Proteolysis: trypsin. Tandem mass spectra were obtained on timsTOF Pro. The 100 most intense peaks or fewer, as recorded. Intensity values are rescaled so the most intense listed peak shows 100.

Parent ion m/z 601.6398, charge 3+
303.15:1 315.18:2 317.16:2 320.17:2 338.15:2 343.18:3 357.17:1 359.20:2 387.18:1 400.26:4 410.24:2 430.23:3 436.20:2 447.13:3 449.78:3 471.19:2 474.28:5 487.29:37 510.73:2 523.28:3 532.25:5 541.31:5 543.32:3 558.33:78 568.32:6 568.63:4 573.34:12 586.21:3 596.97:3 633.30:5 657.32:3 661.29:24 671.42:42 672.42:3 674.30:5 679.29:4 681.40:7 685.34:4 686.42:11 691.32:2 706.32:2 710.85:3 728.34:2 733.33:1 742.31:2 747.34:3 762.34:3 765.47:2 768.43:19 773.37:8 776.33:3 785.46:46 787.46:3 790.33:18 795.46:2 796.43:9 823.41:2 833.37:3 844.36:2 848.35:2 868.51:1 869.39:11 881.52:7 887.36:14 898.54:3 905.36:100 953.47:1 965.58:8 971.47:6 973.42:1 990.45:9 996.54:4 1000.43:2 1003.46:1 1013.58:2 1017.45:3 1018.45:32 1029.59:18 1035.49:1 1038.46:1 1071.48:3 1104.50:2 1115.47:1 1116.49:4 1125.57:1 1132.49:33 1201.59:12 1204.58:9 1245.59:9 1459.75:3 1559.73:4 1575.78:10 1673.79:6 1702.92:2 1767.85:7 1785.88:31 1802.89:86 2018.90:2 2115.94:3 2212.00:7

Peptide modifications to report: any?
None to report.

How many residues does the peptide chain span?
Length: 15 residues.

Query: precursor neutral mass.
1801.898 Da, i.e. (m/z − 1.00728) × 3.

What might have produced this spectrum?
- YRDPEEDLNLASRPK (prob. 99%)

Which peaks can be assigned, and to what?
315.18 [internal ASR], 320.17 [b2+], 400.26 [y3+], 449.78 [y8++], 487.29 [y4+], 532.25 [b4+], 541.31 [y5-NH3+], 558.33 [y5+], 633.30 [a5+], 661.29 [b5+], 671.42 [y6+], 672.42 [y6+ isotope], 762.34 [a6+], 768.43 [y7-NH3+], 785.46 [y7+], 790.33 [b6+], 881.52 [y8-NH3+], 887.36 [b7-H2O+], 898.54 [y8+], 905.36 [b7+], 990.45 [a8+], 996.54 [y9-NH3+], 1000.43 [b8-H2O+], 1013.58 [y9+], 1018.45 [b8+], 1104.50 [a9+], 1115.47 [b9-NH3+], 1125.57 [y10-NH3+], 1132.49 [b9+], 1245.59 [b10+], 1559.73 [b13+], 1802.89 [p+]

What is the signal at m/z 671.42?
Ion: y6+. m/z: 671.42. Corresponds to the last 6 residues (LASRPK), charge 1+.

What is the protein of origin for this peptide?
G-protein coupled receptor-associated sorting protein 2 (Gprasp2, Q8BUY8), residues 466 to 480.

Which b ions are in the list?
b2, b4, b5, b6, b7, b8, b9, b10 and b13.